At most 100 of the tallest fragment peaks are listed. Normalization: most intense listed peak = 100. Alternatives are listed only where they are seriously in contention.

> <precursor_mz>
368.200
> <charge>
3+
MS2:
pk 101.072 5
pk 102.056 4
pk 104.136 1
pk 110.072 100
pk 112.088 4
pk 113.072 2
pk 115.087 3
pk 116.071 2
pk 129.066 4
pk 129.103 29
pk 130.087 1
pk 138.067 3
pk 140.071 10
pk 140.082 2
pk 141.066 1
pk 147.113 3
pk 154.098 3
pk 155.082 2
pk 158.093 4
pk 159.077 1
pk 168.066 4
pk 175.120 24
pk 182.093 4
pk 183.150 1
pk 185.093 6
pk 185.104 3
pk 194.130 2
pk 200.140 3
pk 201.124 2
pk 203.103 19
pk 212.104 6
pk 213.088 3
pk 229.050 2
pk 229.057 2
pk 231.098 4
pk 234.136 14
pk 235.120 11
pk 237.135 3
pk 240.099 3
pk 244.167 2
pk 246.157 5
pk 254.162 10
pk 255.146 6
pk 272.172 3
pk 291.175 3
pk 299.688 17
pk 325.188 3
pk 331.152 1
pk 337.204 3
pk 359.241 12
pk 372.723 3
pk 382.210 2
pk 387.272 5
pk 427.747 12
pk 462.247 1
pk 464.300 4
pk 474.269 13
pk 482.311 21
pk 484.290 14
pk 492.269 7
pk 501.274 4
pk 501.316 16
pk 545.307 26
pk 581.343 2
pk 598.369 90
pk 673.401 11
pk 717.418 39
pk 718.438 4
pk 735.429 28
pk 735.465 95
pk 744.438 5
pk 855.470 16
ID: TEQAKADLAR (very strong)
Modifications: none; Molecular formula: C45H79N15O17; Monoisotopic mass: 1101.5778 Da; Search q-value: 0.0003; From protein: 28 kDa heat- and acid-stable phosphoprotein (Pdap1, Q3UHX2); Protein positions: 133-142; Neutral mass: 1101.578 Da; Stretches of unproven order: none
Peak identities:
101.072	Q immonium
102.056	E immonium
112.088	R-NH3 immonium
158.093	y(1)-NH3
175.120	y(1)
203.103	a(2)
213.088	b(2)-H2O
231.098	b(2)
246.157	y(2)
337.204	y(6)++
359.241	y(3)
372.723	y(7)++
427.747	y(8)-H2O++
474.269	y(4)
492.269	y(9)-H2O++
501.274	y(9)++
545.307	y(5)
673.401	y(6)
744.438	y(7)
855.470	y(8)-NH3

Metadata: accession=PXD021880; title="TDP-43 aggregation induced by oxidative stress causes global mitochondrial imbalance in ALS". Organism(s): Mus musculus. Digestion: trypsin. The instrument was Q Exactive HF. The peak lists were processed by MaxQuant, which moves fragments of known charge to their 1+ m/z.